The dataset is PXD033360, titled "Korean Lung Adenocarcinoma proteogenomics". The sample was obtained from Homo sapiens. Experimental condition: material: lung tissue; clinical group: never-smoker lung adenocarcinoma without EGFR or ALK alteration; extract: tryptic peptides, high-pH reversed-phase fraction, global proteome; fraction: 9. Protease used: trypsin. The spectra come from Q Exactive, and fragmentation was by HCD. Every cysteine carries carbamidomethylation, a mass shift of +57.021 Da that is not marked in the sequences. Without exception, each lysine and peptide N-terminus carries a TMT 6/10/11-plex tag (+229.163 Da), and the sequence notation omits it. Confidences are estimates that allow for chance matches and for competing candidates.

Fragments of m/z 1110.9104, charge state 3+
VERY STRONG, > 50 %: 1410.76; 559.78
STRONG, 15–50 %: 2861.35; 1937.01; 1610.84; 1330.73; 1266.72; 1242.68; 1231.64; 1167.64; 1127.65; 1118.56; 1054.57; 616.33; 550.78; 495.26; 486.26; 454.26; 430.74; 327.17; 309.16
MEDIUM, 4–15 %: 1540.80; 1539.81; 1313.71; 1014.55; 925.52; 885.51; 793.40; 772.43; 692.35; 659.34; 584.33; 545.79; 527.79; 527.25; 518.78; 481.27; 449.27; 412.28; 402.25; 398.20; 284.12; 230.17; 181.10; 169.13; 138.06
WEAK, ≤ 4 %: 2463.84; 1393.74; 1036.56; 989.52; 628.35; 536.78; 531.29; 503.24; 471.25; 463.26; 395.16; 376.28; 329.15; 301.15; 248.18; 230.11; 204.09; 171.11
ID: VM[Oxidation]SEM[Oxidation]LTELVPTQAEPADLELLQELNR
Confidence: 99%
Modifications: oxidation on M2 and oxidation on M5
Formula: C140[13C]4H241N34[15N]O50S2
Monoisotopic mass: 3329.6938 Da
Precursor error: +4.7 ppm
Protein match: Target of Myb1 membrane trafficking protein (TOM1, O60784)
Marked peaks:
230.17: cleaved tag
284.12: PAD internal
301.15: TQA internal
309.16: PTQ-H2O internal
327.17: PTQ internal
329.15: QAE internal
398.20: PTQA internal
402.25: y3
412.28: b2-CH4SO
471.25: DLEL internal
527.25: PTQAE internal
531.29: y4
628.35: b4-CH4SO
659.34: y5
692.35: b4
772.43: y6
885.51: y7
989.52: b7-CH4SO
1014.55: y8
1118.56: b8-CH4SO
1127.65: y9
1231.64: b9-CH4SO
1242.68: y10
1313.71: y11
1330.73: b10-CH4SO
1393.74: y12-NH3
1410.76: y12
1539.81: y13
1610.84: y14
1937.01: y17